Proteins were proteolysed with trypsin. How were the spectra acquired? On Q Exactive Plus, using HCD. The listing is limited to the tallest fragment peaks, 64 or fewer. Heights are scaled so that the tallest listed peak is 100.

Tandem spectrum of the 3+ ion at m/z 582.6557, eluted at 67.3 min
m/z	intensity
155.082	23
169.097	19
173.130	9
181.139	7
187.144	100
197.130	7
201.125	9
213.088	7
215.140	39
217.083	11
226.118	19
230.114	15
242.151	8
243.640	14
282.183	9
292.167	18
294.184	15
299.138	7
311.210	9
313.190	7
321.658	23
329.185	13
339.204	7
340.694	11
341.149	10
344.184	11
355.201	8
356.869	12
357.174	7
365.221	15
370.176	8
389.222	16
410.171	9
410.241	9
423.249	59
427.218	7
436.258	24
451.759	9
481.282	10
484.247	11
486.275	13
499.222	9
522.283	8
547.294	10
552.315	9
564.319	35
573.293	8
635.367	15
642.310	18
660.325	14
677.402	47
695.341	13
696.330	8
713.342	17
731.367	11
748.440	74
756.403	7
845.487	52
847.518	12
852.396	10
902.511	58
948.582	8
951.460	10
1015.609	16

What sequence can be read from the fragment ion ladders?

The precursor m/z of 582.6557 at charge 3+ translates to a neutral mass of 1744.945 Da.

y series read C-terminus first; origin at water plus a proton (19.018):
y2 294.184: +275.166 = a gap, perhaps F + K
y3 365.221: +71.037 = A
y4 436.258: +71.037 = A
y5 564.319: +128.061 = Q
y6 677.402: +113.083 = L/I
y7 748.440: +71.038 = A
y8 845.487: +97.047 = P
y9 902.511: +57.024 = G
y10 1015.609: +113.098 = L/I
MH+ minus the last y ion: 730.34 = a stretch of undetermined residues

Reading from the N-terminal end, the b series starts at a proton (1.007):
b2 215.140: +214.133 = a gap, perhaps L/I + T
b3 344.184: +129.044 = E
b5 573.293: +229.109 = a gap, perhaps Q + T
b6 660.325: +87.032 = S
b7 731.367: +71.042 = A

Combined: (214.133 Da)E(229.109 Da)SALGPALQAA(275.166 Da). These steps give only the mass of each gap. Any L could be I.

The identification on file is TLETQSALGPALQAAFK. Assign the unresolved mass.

214.133: TL, 214.132 by calculation
229.109: TQ, 229.106 by calculation
275.166: FK, 275.163 by calculation
Total: 1744.936 Da calculated, 1744.945 Da from the precursor.

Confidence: high
Ions assigned:
  187.144 a2
  748.440 y7
  423.249 y8++
  902.511 y9
  845.487 y8
  677.402 y6
  215.140 b2
  564.319 y5
  436.258 y4
  155.082 int. GP
  169.097 int. PA
  226.118 int. GPA
  642.310 b6-H2O
  713.342 b7-H2O
  1015.609 y10
  230.114 int. TQ
  294.184 y2
  365.221 y3
  660.325 b6
  329.185 int. SALG
  731.367 b7
  344.184 b3
  481.282 int. PALQA
  547.294 y5-NH3
  451.759 y9++
  552.315 int. PALQAA
  410.241 int. PALQ
  282.183 int. PAL
  242.151 int. LQ
  573.293 b5
  313.190 int. ALQ
  339.204 y6++
  427.218 b4-H2O
  197.130 b2-H2O